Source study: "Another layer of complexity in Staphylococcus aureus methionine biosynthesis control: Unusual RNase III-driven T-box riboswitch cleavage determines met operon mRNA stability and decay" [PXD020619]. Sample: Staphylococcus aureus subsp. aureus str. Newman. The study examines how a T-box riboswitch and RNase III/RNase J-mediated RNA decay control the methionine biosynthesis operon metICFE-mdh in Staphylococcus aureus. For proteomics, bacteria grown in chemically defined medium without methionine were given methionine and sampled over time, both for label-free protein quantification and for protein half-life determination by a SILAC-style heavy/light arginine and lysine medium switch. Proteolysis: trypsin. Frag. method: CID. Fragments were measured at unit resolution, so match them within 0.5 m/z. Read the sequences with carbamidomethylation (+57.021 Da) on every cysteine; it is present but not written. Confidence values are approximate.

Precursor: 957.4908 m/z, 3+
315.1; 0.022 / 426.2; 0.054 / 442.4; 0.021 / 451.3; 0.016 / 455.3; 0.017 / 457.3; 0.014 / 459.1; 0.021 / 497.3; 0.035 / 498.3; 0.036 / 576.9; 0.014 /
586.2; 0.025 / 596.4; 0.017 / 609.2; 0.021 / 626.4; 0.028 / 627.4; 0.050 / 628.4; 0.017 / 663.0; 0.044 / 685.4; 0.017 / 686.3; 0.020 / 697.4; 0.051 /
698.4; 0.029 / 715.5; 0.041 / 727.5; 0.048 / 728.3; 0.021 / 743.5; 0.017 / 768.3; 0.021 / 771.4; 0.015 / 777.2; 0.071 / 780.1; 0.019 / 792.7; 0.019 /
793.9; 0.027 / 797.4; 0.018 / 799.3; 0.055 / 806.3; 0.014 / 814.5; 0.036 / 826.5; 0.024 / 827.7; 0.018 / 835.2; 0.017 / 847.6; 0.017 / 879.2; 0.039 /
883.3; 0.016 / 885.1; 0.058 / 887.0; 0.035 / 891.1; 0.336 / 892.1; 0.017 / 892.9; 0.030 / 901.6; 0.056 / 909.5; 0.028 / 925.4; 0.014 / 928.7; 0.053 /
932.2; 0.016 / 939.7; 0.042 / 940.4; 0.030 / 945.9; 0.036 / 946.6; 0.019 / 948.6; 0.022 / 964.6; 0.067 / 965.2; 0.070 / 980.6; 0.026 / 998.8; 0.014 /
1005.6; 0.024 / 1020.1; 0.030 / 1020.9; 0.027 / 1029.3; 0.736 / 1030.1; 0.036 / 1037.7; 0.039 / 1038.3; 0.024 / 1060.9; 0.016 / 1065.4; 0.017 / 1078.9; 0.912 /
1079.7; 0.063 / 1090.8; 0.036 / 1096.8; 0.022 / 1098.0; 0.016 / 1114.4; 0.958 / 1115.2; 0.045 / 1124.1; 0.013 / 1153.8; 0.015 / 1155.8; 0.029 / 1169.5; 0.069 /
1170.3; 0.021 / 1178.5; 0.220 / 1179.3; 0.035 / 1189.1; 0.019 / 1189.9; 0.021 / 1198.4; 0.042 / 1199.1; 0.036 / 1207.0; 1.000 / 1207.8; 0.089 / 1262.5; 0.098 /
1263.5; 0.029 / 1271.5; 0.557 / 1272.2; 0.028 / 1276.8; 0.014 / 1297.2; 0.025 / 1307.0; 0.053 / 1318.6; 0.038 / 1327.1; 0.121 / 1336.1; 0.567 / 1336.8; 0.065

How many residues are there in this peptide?
It contains 27 residues.

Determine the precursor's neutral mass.
2869.451 Da. Working: subtract the proton mass 1.00728 from the m/z, then multiply by 3.

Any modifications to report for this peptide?
Nope.

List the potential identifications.
SLEEGQAVEFEVVEGDRGPQAANVVKL, 99%

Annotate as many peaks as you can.
ion	m/z
y(9)	939.7
y(13)²⁺	663.0
y(14)²⁺ +E	727.5
y(16)²⁺ +VV	826.5
y(18)²⁺ +FE	964.6
y(19)²⁺ +E	1029.3
y(21)²⁺ +AV	1114.4
y(22)²⁺ +Q	1178.5
y(24)²⁺ +EG	1271.5
y(25)²⁺ +E	1336.1
b(4)	459.1
b(8)	814.5
b(12)	1318.6
y(24)-H2O²⁺	1262.5
y(17)²⁺ or y(25)³⁺	891.1
y(20)²⁺ or b(20)²⁺	1078.9
b(23)²⁺ or y(23)²⁺	1207.0
y(25)-NH3²⁺ or y(25)-H2O²⁺	1327.1

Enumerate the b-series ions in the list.
b4, b8 and b12.

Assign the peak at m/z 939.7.
The m/z 939.7 peak is y(9), meaning the last 9 residues (PQAANVVKL), charge 1+.

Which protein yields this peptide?
Cold shock protein CspA (cspA, Q7A2R8), residues 40 to 66.

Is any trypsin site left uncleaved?
2 altogether: after R17 and K26.